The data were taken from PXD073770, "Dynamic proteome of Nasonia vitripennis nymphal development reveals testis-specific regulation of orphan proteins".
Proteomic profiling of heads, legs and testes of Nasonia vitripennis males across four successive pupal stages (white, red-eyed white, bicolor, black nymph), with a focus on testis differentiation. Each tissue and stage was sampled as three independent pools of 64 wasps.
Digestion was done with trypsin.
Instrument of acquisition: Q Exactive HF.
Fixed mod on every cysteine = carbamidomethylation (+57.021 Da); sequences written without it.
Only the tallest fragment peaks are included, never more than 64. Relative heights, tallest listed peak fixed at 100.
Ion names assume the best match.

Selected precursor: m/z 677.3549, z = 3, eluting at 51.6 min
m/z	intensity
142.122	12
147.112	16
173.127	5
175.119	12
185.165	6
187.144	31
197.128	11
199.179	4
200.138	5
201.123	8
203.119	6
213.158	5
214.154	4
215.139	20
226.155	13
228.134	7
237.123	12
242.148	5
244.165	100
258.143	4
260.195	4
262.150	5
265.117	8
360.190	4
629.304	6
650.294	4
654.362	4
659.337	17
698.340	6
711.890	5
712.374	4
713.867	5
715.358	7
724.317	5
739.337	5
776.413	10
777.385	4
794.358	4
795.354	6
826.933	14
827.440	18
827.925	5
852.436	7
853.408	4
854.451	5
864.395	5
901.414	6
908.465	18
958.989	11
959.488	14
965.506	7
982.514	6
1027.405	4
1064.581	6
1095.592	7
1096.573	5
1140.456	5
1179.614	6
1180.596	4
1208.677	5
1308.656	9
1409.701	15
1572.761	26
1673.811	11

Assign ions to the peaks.
147.112  y1
185.165  VL-CO internal
187.144  a2
197.128  b2-H2O
213.158  VL internal
214.154  LQ-CO internal
215.139  b2
226.155  y2-H2O
237.123  TY-CO internal
242.148  LQ internal
244.165  y2
265.117  TY internal
360.190  b3-H2O
698.340  y6
711.890  y12++
776.413  y13++
826.933  y14++
827.440  b14-H2O++
827.925  b14-NH3++
854.451  y7
908.465  y15++
958.989  y16++
959.488  y16++ 13C
982.514  y8
1095.592  y9
1208.677  y10

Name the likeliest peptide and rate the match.
ITYTEDVLLQRPNQDPK
Estimated confidence: 99%
Alternatives: none in contention

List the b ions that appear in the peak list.
b2.